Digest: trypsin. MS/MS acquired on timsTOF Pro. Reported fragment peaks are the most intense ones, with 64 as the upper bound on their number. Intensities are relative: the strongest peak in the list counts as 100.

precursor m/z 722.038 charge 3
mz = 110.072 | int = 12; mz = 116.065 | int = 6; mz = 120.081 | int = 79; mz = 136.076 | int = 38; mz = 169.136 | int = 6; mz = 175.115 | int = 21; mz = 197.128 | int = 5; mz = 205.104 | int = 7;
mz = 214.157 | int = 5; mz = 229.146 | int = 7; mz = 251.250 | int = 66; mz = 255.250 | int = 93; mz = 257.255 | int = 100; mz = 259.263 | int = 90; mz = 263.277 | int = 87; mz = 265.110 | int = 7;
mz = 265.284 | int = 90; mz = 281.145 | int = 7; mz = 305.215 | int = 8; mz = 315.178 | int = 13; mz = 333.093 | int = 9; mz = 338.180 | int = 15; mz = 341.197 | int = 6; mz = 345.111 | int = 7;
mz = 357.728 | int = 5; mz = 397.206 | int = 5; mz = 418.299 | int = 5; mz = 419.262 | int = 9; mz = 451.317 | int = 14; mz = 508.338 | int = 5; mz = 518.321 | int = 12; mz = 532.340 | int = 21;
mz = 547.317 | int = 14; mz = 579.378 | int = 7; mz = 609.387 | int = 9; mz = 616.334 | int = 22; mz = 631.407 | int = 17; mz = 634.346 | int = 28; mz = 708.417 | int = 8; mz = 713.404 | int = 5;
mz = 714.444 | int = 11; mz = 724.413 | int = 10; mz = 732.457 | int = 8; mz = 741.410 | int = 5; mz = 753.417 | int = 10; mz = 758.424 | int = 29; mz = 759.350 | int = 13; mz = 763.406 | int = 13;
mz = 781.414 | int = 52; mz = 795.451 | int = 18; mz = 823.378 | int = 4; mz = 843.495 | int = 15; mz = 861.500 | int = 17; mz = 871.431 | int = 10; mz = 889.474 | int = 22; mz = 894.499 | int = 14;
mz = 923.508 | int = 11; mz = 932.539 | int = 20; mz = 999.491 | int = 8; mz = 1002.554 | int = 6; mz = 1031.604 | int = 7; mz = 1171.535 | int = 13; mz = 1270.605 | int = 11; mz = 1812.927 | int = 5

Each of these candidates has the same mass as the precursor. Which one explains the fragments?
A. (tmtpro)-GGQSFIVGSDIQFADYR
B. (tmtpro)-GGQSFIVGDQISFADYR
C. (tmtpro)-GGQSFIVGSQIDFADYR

B, that is, (tmtpro)-GGQSFIVGDQISFADYR. Matched b and y ions by option: 8 for A, 10 for B and 8 for C.

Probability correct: 0.99
Peaks accounted for:
338.180,y2
871.431,y7
999.491,y8
1171.535,y10
1270.605,y11
419.262,b2
547.317,b3
634.346,b4
781.414,b5
894.499,b6
616.334,b4-H2O
763.406,b5-H2O
753.417,a5
120.081,immonium F
136.076,immonium Y
305.215,cleaved tag